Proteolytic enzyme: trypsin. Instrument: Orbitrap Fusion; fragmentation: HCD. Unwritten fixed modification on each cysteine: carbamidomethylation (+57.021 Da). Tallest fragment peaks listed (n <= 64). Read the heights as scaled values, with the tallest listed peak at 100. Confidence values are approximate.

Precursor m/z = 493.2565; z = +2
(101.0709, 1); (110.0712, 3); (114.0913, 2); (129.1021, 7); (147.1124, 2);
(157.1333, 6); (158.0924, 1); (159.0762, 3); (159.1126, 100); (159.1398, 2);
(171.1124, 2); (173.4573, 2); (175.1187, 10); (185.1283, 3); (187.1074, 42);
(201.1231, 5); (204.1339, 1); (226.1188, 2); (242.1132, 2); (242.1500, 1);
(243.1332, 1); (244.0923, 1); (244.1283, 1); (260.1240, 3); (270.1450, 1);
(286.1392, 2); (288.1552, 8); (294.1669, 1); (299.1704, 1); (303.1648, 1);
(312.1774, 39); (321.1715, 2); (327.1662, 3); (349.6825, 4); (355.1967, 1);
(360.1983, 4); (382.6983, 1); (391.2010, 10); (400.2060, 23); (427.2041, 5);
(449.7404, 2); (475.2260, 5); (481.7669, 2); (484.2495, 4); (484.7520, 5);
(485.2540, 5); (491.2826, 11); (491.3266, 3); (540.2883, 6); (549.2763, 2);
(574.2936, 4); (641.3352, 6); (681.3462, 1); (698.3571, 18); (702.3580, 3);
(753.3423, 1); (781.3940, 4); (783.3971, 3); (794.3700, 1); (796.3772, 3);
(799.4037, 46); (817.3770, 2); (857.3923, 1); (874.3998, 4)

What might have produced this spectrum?
SVTGTLDHR (very strong)

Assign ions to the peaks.
110.0712 = Imm-H, 158.0924 = y1-NH3, 159.0762 = int TG, 159.1126 = a2, 175.1187 = y1, 187.1074 = b2, 201.1231 = int VT, 242.1132 = int TGT-H2O, 260.1240 = int TGT, 270.1450 = b3-H2O, 288.1552 = b3, 294.1669 = y2-H2O, 312.1774 = y2, 321.1715 = y5²⁺, 327.1662 = b4-H2O, 349.6825 = y6²⁺, 391.2010 = y7-H2O²⁺, 400.2060 = y7²⁺, 427.2041 = y3, 449.7404 = y8²⁺, 484.2495 = precursor-H2O²⁺, 540.2883 = y4, 641.3352 = y5, 698.3571 = y6, 781.3940 = y7-H2O, 799.4037 = y7

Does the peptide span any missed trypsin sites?
Count: 0.